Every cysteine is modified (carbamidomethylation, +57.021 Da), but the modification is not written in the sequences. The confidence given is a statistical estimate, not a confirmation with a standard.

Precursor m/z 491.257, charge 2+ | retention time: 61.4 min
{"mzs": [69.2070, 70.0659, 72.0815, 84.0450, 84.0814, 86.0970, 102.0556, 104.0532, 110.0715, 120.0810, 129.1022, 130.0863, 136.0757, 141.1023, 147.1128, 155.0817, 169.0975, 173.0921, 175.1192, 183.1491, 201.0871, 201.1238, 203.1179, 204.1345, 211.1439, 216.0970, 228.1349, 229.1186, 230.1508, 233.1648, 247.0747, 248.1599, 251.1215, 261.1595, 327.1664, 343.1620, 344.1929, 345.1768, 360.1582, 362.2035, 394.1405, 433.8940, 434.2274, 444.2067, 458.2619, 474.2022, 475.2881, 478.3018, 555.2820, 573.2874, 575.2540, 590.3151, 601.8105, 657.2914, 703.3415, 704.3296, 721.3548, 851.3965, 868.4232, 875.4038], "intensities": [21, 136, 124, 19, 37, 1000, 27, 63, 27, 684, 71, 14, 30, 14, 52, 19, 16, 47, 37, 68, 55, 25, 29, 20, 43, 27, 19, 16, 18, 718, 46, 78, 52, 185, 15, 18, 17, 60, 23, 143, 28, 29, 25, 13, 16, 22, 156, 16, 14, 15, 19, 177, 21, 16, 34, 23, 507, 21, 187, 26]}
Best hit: LFMDINTK - 99%
PTMs: none
Intensity explained: 82%
Cleavages seen: 7 of 7
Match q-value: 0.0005
Order taken from the database: none
Fragment ions: imm. K-NH3 84.0814 | imm. L/I 86.0970 | imm. M 104.0532 | imm. F 120.0810 | y1-H2O 129.1022 | y1-NH3 130.0863 | y1 147.1128 | int DI-CO 201.1238 | int NT 216.0970 | int IN 228.1349 | int DI 229.1186 | y2-H2O 230.1508 | a2 233.1648 | int MD 247.0747 | y2 248.1599 | b2 261.1595 | int DIN 343.1620 | y3-H2O 344.1929 | y3-NH3 345.1768 | int MDI 360.1582 | y3 362.2035 | int FMD 394.1405 | int DINT 444.2067 | y4-NH3 458.2619 | int MDIN 474.2022 | y4 475.2881 | y5-NH3 573.2874 | y5 590.3151 | y6-H2O 703.3415 | y6-NH3 704.3296 | y6 721.3548 | y7-NH3 851.3965 | y7 868.4232

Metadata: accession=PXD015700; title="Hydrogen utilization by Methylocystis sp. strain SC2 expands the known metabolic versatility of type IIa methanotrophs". Sample from Methylocystis hydrogenophila. Conditions of this sample: strain: SC2; material: cells. The peptides result from digestion with trypsin. The experiment used Q Exactive as its mass spectrometer.